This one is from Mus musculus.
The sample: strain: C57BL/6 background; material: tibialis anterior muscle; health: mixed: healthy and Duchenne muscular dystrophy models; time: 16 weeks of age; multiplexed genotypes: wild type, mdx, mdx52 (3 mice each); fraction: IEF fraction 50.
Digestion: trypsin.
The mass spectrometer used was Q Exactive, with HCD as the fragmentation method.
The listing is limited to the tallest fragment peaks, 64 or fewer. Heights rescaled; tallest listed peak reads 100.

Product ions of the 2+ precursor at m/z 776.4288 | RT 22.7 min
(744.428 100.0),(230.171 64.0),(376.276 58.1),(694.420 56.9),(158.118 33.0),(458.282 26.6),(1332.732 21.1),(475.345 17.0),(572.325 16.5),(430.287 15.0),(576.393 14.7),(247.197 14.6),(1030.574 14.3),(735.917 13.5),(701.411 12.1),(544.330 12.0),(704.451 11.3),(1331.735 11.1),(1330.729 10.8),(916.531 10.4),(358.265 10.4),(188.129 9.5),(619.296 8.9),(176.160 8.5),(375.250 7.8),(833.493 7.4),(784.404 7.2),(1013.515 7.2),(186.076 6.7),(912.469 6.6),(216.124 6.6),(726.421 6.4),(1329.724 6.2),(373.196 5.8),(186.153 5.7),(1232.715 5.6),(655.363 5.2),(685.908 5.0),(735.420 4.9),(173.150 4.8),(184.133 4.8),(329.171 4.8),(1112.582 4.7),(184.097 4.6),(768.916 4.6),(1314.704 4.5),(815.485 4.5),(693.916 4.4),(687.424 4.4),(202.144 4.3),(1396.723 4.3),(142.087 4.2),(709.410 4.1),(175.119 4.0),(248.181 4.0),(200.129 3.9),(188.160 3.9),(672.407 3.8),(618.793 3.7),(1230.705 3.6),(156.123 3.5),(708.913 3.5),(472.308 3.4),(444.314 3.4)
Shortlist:
1. (+229.16)-K(+100.02)NM(+15.99)EQTVK(+229.16) - 90%
Formula: C60[13C]8H116N14[15N]2O22S
Theoretical neutral mass: 1550.8380 Da
Explained intensity: 54%
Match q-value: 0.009
Measured neutral mass: 1550.843 Da
Peak identities: tag ion 230.171; y1-H2O 358.265; y1 376.276; a1 430.287; b1 458.282; y2 475.345; a2 544.330; b2 572.325; y3 576.393; b3-CH4SO 655.363; y4-NH3 687.424; y4 704.451; precursor-CH4SO++ 744.428; b4-CH4SO 784.404; y5-H2O 815.485; y5 833.493; b5-CH4SO 912.469; y6-CH4SO 916.531; b6-CH4SO 1013.515; y7-CH4SO 1030.574; b7-CH4SO 1112.582